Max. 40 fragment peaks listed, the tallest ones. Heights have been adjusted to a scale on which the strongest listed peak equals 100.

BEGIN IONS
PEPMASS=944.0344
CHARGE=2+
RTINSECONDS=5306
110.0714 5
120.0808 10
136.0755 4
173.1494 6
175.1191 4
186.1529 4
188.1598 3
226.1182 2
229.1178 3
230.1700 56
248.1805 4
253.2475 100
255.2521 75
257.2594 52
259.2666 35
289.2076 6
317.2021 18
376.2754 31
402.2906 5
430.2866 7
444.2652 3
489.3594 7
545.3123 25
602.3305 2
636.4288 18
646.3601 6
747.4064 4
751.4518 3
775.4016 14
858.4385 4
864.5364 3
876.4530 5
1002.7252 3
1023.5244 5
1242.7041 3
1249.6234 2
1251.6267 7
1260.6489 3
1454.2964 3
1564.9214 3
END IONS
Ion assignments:
mz,ion
120.0808,imm. F
230.1700,cleaved tag
289.2076,a1
317.2021,b1
376.2754,y1
402.2906,a2
430.2866,b2
489.3594,y2
545.3123,b3
636.4288,y3
646.3601,b4
747.4064,a5
751.4518,y4
775.4016,b5
858.4385,b6-H2O
864.5364,y5
876.4530,b6
1023.5244,b7
1251.6267,b9
Sequences that fit:
1. [TMT6plex]-SIDTETFLDFLK[TMT6plex] (confidence 0.99)
Modified residues: a TMT 6/10/11-plex tag on the N-terminus and a TMT 6/10/11-plex tag on K12; Molecular formula: C82[13C]8H141N15[15N]2O26; Theoretical neutral mass: 1886.0443 Da; Explained intensity: 42%; Bond coverage: 11 of 11; Species: Pisum sativum; Measured neutral mass: 1886.054 Da; Order taken from the database: none

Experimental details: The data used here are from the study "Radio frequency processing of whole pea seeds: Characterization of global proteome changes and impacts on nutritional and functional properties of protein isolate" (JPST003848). Species sampled: Lathyrus oleraceus subsp. oleraceus. Conditions of this sample: material: seed protein isolate. Digestion of the proteins employed trypsin. Recorded on Q Exactive.